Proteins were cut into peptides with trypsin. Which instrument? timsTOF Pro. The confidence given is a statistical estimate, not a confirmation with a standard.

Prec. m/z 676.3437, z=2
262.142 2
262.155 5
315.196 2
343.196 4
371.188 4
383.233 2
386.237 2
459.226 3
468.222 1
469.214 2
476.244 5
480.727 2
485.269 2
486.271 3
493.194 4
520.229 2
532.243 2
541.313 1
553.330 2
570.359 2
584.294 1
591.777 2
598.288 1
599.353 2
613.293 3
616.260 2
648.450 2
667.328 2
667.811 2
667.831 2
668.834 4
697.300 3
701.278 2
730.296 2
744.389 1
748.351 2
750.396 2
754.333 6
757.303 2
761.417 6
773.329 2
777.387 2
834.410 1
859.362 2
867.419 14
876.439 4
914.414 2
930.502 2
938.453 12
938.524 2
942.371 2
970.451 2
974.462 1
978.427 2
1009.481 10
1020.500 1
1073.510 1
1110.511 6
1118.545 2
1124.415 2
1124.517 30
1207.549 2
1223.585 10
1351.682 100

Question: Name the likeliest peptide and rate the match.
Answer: KVDAALYDVDSR
Assignment confidence: very strong, 99%
Could also be: none

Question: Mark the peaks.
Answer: 343.196 (b3) | 371.188 (internal-DAAL) | 476.244 (y4) | 485.269 (b5) | 493.194 (internal-YDVD) | 667.831 (prec-NH3(2+)) | 744.389 (b7-NH3) | 754.333 (y6) | 761.417 (b7) | 867.419 (y7) | 876.439 (b8) | 938.453 (y8) | 1009.481 (y9) | 1073.510 (b10-NH3) | 1124.517 (y10) | 1223.585 (y11) | 1351.682 (prec)

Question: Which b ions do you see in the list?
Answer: b3, b5, b7 and b8.

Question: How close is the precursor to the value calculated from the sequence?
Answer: m/z (calc) = 676.3462; error = -3.8 ppm.

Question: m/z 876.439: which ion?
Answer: At m/z 876.439: b8, corresponding to the first 8 residues (KVDAALYD), charge 1+.

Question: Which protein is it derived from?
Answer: interstitial collagenase (MMP13, B5X4P7, Salmo salar), residues 383 to 394 (other genes whose proteins hold it: 1).